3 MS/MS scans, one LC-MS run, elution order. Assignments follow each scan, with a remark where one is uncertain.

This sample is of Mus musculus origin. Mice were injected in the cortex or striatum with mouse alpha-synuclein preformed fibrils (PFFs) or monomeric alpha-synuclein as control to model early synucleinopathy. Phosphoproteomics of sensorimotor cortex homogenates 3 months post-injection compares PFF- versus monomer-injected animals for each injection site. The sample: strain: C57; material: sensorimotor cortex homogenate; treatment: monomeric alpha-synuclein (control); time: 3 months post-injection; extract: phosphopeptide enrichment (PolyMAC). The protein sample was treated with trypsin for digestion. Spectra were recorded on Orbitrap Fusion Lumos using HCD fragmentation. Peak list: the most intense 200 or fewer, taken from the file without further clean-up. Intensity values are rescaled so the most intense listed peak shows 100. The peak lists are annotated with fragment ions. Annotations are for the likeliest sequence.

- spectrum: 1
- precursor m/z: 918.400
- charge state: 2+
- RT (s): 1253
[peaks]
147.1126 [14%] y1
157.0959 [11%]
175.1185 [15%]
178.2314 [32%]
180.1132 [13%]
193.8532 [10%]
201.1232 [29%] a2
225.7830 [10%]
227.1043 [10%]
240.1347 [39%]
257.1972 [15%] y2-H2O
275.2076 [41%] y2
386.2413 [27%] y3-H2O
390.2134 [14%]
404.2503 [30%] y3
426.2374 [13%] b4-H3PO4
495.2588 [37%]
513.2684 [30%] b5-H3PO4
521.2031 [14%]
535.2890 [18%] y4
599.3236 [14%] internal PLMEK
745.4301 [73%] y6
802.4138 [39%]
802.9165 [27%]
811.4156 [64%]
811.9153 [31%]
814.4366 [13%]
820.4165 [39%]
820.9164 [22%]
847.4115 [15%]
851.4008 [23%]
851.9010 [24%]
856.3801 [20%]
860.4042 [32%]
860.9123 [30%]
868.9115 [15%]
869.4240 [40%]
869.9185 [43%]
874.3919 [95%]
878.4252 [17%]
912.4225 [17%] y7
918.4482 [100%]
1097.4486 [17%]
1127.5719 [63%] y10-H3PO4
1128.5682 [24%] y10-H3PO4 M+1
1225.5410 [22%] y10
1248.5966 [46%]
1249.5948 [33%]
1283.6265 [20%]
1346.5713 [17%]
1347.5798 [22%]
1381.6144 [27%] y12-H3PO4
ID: EVKS[Phospho]SPSES[Phospho]PLMEKK
Est. probability: 65%
Other contenders: EVKSS[Phospho]PSES[Phospho]PLMEKK (30%)
Positional isomers that this scan does not fully resolve.

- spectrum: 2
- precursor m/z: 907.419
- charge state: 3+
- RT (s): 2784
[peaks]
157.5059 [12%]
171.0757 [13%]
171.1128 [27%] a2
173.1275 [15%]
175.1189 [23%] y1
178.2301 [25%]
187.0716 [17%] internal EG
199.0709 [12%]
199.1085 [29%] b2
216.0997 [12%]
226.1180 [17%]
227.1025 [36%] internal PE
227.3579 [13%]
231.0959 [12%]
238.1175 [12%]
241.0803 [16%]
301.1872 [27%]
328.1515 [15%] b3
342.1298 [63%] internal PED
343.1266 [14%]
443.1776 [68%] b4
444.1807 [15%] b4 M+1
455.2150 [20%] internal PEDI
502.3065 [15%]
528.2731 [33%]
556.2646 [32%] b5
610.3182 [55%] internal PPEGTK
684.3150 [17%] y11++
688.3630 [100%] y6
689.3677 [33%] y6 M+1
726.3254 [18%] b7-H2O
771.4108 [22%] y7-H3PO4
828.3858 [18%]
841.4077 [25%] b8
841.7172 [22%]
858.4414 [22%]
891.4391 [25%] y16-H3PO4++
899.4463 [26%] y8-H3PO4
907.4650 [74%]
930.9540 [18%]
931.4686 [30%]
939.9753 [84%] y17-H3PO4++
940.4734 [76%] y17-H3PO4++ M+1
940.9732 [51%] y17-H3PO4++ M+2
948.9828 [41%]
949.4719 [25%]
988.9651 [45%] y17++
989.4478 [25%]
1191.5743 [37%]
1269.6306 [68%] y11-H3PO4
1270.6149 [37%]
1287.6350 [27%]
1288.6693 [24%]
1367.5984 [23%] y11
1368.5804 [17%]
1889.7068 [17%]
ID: TPEDISTPPEGTKPC[Carbamidomethyl]LQT[Phospho]PVTSER
Est. probability: 90%

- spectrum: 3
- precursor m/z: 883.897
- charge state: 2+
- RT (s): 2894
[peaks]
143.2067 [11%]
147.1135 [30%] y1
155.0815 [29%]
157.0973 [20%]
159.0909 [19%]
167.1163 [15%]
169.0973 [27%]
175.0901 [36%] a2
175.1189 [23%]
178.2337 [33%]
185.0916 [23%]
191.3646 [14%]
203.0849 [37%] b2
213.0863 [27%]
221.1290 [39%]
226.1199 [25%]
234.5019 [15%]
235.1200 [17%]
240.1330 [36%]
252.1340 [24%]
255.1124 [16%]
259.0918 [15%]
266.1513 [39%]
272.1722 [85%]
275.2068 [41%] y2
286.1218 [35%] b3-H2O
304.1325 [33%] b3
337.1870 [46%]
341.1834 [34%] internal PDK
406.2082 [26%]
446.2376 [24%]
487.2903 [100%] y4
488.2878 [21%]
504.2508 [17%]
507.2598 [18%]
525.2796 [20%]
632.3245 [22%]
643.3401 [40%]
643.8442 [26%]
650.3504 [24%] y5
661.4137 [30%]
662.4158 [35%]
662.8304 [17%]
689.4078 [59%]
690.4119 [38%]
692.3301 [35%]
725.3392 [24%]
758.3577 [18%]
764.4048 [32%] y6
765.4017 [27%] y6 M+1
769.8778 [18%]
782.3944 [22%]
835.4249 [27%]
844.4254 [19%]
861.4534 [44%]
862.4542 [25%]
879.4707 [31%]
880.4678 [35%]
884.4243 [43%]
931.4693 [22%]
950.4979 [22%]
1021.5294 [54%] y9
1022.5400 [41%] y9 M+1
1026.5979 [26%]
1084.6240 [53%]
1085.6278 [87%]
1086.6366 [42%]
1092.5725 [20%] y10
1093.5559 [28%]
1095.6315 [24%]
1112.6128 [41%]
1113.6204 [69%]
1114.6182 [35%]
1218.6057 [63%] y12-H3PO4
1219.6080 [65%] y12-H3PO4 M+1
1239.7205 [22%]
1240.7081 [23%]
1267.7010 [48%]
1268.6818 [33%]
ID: MATFGS[Phospho]AGSINYPDKK
Est. probability: 98%